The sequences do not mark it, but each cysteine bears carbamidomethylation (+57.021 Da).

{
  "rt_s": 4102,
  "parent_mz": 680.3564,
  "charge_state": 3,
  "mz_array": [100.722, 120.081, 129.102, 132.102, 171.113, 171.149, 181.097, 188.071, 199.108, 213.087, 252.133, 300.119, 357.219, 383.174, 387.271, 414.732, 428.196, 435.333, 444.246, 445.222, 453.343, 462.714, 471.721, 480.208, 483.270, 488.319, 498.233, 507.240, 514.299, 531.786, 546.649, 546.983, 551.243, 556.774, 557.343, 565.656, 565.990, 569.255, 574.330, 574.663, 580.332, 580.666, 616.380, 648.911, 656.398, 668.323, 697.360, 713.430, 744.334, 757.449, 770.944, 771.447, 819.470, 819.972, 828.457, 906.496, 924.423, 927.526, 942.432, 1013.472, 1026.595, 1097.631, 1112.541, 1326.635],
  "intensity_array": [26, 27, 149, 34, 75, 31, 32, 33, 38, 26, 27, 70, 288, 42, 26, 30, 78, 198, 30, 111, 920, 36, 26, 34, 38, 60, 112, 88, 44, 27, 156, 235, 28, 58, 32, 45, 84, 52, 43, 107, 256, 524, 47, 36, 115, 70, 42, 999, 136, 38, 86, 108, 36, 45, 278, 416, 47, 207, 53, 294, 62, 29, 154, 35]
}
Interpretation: KMGQPSDPTAVVDPQTRVL
Estimated probability: 99%
Modifications: none | Elemental formula: C87H147N25O29S | Theoretical neutral mass: 2038.0517 Da | Error: -2.1 ppm | Intensity explained: 47% | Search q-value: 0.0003 | Source protein: Choline dehydrogenase, mitochondrial (CHDH, Q8NE62) | Organism: Homo sapiens | Residues the ladder does not order: K1-Q4, P5-D7, P8-T9, R17-V18
Identified fragments:
m/z 132.102: y1
m/z 171.113: int. AV
m/z 181.097: int. PT-H2O
m/z 199.108: int. PT
m/z 213.087: int. DP
m/z 300.119: int. PSD
m/z 357.219: y6^2
m/z 387.271: y3
m/z 414.732: y7^2
m/z 428.196: b4-NH3
m/z 445.222: b4
m/z 462.714: b9-H2O^2
m/z 471.721: b9^2
m/z 483.270: int. PQTR
m/z 488.319: y4
m/z 498.233: b10-H2O^2
m/z 507.240: b10^2
m/z 556.774: b11^2
m/z 569.255: int. PSDPTA
m/z 616.380: y5
m/z 713.430: y6
m/z 744.334: b7
m/z 828.457: y7
m/z 924.423: b9-H2O
m/z 927.526: y8
m/z 942.432: b9
m/z 1013.472: b10
m/z 1026.595: y9
m/z 1097.631: y10
m/z 1112.541: b11
m/z 1326.635: b13

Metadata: The sample material stems from Homo sapiens. The proteins underwent chymotrypsin digestion. Measured on Q Exactive Plus (HCD).